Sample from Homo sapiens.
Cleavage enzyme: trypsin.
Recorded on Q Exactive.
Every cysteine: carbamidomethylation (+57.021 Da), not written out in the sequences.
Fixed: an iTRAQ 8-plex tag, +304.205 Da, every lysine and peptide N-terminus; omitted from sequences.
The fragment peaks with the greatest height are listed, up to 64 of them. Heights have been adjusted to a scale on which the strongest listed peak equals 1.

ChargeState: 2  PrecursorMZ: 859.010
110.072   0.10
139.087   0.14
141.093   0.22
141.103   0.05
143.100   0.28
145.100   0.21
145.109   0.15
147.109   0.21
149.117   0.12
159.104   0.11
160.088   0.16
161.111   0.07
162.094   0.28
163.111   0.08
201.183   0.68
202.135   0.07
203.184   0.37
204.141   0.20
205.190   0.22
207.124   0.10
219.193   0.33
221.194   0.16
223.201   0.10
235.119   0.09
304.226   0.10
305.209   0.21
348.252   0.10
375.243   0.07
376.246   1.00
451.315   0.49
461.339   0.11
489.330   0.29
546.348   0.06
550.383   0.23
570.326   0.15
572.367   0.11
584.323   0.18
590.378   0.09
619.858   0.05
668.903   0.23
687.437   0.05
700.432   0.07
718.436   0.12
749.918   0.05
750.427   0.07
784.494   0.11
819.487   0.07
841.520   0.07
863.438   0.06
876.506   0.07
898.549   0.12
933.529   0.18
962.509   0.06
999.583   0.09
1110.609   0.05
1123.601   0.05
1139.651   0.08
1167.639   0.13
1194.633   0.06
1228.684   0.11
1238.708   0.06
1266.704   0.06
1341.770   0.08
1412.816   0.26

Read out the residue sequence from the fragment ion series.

The 2+ precursor ion, m/z 859.010, has neutral mass 1716.005 Da.

Take water plus a proton (19.018) as the start and read the y series from the C-terminus:
y1 451.315: +432.297 = K(+304.21)
y2 550.383: +99.068 = V
y3 687.437: +137.054 = H
y4 784.494: +97.057 = P
y5 841.520: +57.026 = G
y6 898.549: +57.029 = G
y7 999.583: +101.034 = T
y9 1228.684: +229.101 = a gap that fits Q + T (order open)
y10 1341.770: +113.086 = L/I
Going from the last y ion to the whole peptide (MH+): 375.24 = A with the terminal +304.21

Series: b; read from: N-terminus; start: a proton (1.007):
b1 376.246: +375.239 = A with the terminal +304.21
b2 489.330: +113.084 = L/I
b3 590.378: +101.048 = T
b4 718.436: +128.058 = Q
b5 819.487: +101.051 = T
b6 876.506: +57.019 = G
b7 933.529: +57.023 = G
b9 1167.639: +234.110 = a gap that fits A + Y, or F + S, or H + P (order open)
b10 1266.704: +99.065 = V
Delta (MH+ - H2O - last b): 432.30 = K(+304.21)

The peptide in the match is ALTQTGGPHVK, at 1716.014 Da by calculation. These steps cannot tell L from I.

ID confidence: 99%
Ions assigned: 110.072 = immonium H, 207.124 = int(PH-CO), 235.119 = int(PH), 305.209 = tag ion, 348.252 = a1, 376.246 = b1, 451.315 = y1, 461.339 = a2, 489.330 = b2, 550.383 = y2, 572.367 = b3-H2O, 584.323 = b9^2+, 590.378 = b3, 687.437 = y3, 700.432 = b4-H2O, 718.436 = b4, 784.494 = y4, 819.487 = b5, 841.520 = y5, 876.506 = b6, 898.549 = y6, 933.529 = b7, 999.583 = y7, 1110.609 = y8-NH3, 1167.639 = b9, 1228.684 = y9, 1238.708 = a10, 1266.704 = b10, 1341.770 = y10